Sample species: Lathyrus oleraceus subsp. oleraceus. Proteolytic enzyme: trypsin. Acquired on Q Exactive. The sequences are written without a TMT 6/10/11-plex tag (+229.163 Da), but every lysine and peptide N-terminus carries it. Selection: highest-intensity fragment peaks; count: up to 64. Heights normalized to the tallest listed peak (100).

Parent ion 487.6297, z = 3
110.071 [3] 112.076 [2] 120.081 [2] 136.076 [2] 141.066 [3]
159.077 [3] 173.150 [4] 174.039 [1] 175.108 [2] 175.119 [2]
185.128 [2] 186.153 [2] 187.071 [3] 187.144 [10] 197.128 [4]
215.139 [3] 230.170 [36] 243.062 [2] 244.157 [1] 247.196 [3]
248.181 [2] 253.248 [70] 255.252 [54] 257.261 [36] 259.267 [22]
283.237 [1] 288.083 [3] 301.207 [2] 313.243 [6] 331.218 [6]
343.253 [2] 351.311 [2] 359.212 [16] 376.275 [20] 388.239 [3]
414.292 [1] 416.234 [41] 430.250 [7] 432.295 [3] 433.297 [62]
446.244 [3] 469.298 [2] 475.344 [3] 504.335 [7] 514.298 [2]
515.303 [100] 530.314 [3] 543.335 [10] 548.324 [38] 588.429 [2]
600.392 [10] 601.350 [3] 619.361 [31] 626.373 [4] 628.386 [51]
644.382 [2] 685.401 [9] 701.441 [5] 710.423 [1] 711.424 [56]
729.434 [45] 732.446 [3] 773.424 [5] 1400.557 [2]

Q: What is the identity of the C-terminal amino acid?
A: It is lysine (K).

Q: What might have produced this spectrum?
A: EGVITIADGK
Reliability: 99%
Other possibilities: none close

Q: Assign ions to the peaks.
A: 159.08: int AD-CO | 185.13: int IA | 187.07: int AD | 187.14: int IT-CO | 197.13: int IT-H2O | 215.14: int IT | 230.17: intact tag | 331.22: a1 | 359.21: b1 | 376.28: y1 | 388.24: a2 | 416.23: b2 | 433.30: y2 | 515.30: b3 | 530.31: y3-H2O | 548.32: y3 | 600.39: a4 | 601.35: y4-H2O | 619.36: y4 | 628.39: b4 | 701.44: a5 | 711.42: b5-H2O | 729.43: b5 | 732.45: y5

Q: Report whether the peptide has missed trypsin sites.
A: Count: 0.